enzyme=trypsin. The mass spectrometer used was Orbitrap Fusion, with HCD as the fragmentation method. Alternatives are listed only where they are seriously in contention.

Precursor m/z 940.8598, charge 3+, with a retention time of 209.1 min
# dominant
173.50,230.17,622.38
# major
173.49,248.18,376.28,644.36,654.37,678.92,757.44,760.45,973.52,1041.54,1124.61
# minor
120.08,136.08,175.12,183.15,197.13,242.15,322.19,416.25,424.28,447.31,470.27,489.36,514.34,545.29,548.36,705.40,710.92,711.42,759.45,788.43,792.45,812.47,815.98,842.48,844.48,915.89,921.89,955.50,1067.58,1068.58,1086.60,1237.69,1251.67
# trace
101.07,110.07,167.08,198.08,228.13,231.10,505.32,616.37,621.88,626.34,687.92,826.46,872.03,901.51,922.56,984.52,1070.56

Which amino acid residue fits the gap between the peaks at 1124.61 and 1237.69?
Taking the difference yields 113.08, in agreement with leucine or isoleucine (L/I), residue mass 113.08.

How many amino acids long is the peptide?
Its length is 21 residues.

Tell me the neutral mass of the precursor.
Evaluating 3 × (m/z − 1.00728) gives 2819.558 Da.

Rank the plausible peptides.
(tmt)-M(ox)K(tmt)IPFTDIYIGGAPPEILQSR, probability 0.99

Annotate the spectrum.
  175.12 y1
  616.37 y5
  842.48 y7
  470.27 y8 2+
  1067.58 y10
  1124.61 y11
  1237.69 y12
  424.28 b3 2+
  654.37 b7 2+
  710.92 b8 2+
  792.45 b9 2+
  228.13 internal-IGG
  101.07 immonium Q
  120.08 immonium F
  136.08 immonium Y
  230.17 tag ion
  1068.58 y10 iso1
Apparently also in the isolation window: (tmt)-WEVISELQNDQPIGGDTYTAK(tmt) (3+), giving y1 376.28, y2 447.31, b2 545.29, y3 548.36, b3 644.36, y4 711.42, b4 757.44, y5 812.47, b5 844.48, b6 973.52, y7 984.52, y8 1041.54, b7 1086.60, y10 1251.67